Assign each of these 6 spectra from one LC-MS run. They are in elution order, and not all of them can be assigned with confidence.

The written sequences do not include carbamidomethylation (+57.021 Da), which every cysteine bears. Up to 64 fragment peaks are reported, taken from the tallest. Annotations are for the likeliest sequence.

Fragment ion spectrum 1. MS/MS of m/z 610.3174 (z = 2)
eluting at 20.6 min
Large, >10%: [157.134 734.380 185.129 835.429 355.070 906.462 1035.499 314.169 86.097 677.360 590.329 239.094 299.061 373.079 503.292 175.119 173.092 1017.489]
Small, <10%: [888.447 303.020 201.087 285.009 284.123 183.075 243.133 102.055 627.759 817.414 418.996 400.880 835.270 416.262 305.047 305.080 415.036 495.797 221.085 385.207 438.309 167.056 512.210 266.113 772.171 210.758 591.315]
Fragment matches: 175.119 -> y_1, 416.262 -> y_4, 503.292 -> y_5, 590.329 -> y_6, 677.360 -> y_7, 734.380 -> y_8, 835.429 -> y_9, 906.462 -> y_10, 1035.499 -> y_11, 185.129 -> b_2, 314.169 -> b_3, 385.207 -> b_4, 817.414 -> y_9-18, 888.447 -> y_10-18, 1017.489 -> y_11-18, 157.134 -> a_2, 173.092 -> AT internal, 183.075 -> EA-18 internal, 201.087 -> EA internal, 243.133 -> LE internal, 86.097 -> immonium L/I, 102.055 -> immonium E
Peptide matches:
#1 ALEATGSSSGAIR, probability 0.99
Backbone bonds with an ion: 9 of 12 | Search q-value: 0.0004

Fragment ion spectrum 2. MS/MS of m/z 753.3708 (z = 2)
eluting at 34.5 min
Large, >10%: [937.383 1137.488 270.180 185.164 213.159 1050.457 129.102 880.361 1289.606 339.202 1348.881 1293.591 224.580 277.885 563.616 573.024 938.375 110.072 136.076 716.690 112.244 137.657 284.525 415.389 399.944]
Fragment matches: 880.361 -> y_10, 937.383 -> y_11, 1050.457 -> y_12, 1137.488 -> y_13, 1293.591 -> y_15, 213.159 -> b_2, 270.180 -> b_3, 129.102 -> y_1-18, 185.164 -> a_2
Peptide matches:
#1 VLGVSLGGSGSSGEGDK, probability 0.90
Backbone bonds with an ion: 6 of 16 | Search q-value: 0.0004

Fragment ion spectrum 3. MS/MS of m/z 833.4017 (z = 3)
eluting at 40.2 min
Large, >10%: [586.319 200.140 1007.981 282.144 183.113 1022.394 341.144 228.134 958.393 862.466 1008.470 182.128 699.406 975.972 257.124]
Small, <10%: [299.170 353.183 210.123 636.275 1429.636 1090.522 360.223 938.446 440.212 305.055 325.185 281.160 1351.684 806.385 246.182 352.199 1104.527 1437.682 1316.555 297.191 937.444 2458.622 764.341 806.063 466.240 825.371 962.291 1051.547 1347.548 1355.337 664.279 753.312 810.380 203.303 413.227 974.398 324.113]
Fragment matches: 246.182 -> y_2, 360.223 -> y_3, 586.319 -> y_5, 699.406 -> y_6, 862.466 -> y_7, 1351.684 -> y_12, 1007.981 -> y_18^2+, 228.134 -> b_2, 299.170 -> b_3, 210.123 -> b_2-18, 281.160 -> b_3-18, 282.144 -> b_3-17, 352.199 -> b_4-18, 353.183 -> b_4-17, 466.240 -> b_5-18, 753.312 -> b_15-18^2+, 200.140 -> a_2, 257.124 -> AAN internal, 341.144 -> PEN internal, 440.212 -> PENV internal
Peptide matches:
#1 QVAANPDDQAHGM[+15.9949]TAIYLPENVK, probability 0.90
Backbone bonds with an ion: 9 of 22 | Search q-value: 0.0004

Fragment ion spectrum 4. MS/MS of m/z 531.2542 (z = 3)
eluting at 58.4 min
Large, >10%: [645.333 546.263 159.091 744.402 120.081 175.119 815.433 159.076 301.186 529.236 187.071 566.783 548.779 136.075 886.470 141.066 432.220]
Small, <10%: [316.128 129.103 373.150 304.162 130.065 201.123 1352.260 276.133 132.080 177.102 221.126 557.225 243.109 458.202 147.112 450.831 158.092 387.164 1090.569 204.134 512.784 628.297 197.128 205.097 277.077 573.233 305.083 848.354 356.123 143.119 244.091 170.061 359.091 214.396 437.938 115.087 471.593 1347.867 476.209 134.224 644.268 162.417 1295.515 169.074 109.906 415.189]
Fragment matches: 175.119 -> y_1, 304.162 -> y_2, 432.220 -> y_3, 546.263 -> y_4, 645.333 -> y_5, 744.402 -> y_6, 815.433 -> y_7, 886.470 -> y_8, 1090.569 -> y_10, 187.071 -> b_2, 373.150 -> b_3, 848.354 -> b_8, 158.092 -> y_1-17, 415.189 -> y_3-17, 529.236 -> y_4-17, 628.297 -> y_5-17, 159.076 -> a_2, 177.102 -> GF-28 internal, 205.097 -> GF internal, 243.109 -> NQ internal, 276.133 -> GFA internal, 316.128 -> EW internal, 120.081 -> immonium F, 159.091 -> immonium W
Peptide matches:
#1 GEWEGFAAVVNQER, probability 0.99
Backbone bonds with an ion: 11 of 13 | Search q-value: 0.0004

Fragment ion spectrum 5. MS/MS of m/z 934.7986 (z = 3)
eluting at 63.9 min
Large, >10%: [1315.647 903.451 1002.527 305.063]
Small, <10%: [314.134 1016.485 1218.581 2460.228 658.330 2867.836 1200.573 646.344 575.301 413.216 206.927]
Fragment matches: 646.344 -> y_6, 903.451 -> y_8, 1002.527 -> y_9, 1218.581 -> y_11, 1315.647 -> y_12, 658.330 -> y_12^2+, 1016.485 -> b_10, 1200.573 -> y_11-18, 314.134 -> PTD internal
Peptide matches:
#1 TKEDLFGPGAVDGTVPTDVEQATGLER, probability 0.60

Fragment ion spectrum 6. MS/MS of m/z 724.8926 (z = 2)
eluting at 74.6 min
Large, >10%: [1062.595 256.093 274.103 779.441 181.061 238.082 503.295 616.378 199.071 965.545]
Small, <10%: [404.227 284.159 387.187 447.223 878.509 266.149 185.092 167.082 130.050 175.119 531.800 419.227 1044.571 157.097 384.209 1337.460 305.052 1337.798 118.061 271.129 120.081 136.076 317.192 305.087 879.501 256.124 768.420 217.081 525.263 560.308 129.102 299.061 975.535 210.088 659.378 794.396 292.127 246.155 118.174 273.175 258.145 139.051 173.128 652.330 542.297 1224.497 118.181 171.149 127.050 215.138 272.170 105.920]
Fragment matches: 175.119 -> y_1, 246.155 -> y_2, 317.192 -> y_3, 404.227 -> y_4, 503.295 -> y_5, 616.378 -> y_6, 779.441 -> y_7, 878.509 -> y_8, 965.545 -> y_9, 1062.595 -> y_10, 531.800 -> y_10^2+, 130.050 -> b_1, 217.081 -> b_2, 274.103 -> b_3, 387.187 -> b_4, 199.071 -> b_2-18, 256.093 -> b_3-18, 652.330 -> b_7-18, 157.097 -> PS-28 internal, 167.082 -> PS-18 internal, 185.092 -> PS internal, 258.145 -> SGL internal, 266.149 -> PSV-18 internal, 284.159 -> PSV internal, 447.223 -> PSVY internal, 560.308 -> PSVYI internal, 659.378 -> PSVYIV internal, 136.076 -> immonium Y
Peptide matches:
#1 [+42.0106]-SSGLPSVYIVSAAR, probability 0.99
Backbone bonds with an ion: 13 of 13 | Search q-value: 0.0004

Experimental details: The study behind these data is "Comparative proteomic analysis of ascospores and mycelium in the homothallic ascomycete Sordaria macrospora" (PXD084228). organism=Sordaria macrospora. Sample conditions: genotype: wild type; medium: SWG medium. The digestion used trypsin. Instrument and fragmentation method: Q Exactive HF, HCD.